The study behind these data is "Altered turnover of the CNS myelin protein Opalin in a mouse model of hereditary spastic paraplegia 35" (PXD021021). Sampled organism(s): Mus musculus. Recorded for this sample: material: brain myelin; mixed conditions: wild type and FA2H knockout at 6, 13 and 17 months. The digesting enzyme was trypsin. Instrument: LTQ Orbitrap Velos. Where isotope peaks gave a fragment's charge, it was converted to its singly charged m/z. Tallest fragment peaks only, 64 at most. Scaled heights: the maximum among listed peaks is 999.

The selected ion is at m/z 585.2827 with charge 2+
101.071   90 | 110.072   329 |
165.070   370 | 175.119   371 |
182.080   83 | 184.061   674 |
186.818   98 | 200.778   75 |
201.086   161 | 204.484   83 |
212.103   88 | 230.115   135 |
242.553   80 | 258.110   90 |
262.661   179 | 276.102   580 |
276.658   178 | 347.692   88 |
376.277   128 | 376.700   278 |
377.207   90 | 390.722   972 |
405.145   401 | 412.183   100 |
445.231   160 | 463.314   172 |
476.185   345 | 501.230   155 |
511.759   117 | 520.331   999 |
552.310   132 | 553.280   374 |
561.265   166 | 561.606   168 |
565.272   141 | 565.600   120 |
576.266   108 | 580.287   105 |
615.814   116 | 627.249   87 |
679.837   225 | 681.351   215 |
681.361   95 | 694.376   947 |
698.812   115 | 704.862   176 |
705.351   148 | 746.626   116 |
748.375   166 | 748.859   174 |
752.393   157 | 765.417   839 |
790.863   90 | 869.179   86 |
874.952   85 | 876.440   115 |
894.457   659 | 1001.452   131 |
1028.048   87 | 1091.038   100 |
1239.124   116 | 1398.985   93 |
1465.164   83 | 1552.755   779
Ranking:
1. M(+15.99)QEAC(+71.04)GSK(+229.16) (confidence 0.90)
Modifications: oxidation on M1, propionamide on C5 and a TMT 6/10/11-plex tag on K8; Formula: C43[13C]4H81N12[15N]O17S2; Share of listed intensity explained: 40%; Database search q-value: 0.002; Protein's organism: Mus musculus; Order not fixed by the main ion series: none
Fragment annotation:
m/z 101.071: Imm-Q
m/z 212.103: b2-CH4SO
m/z 276.102: b2
m/z 347.692: y4^2+
m/z 376.277: y1
m/z 405.145: b3
m/z 412.183: b4-CH4SO
m/z 463.314: y2
m/z 476.185: b4
m/z 511.759: y7^2+
m/z 520.331: y3
m/z 553.280: parent-CH4SO^2+
m/z 694.376: y4
m/z 765.417: y5
m/z 876.440: y6-H2O
m/z 894.457: y6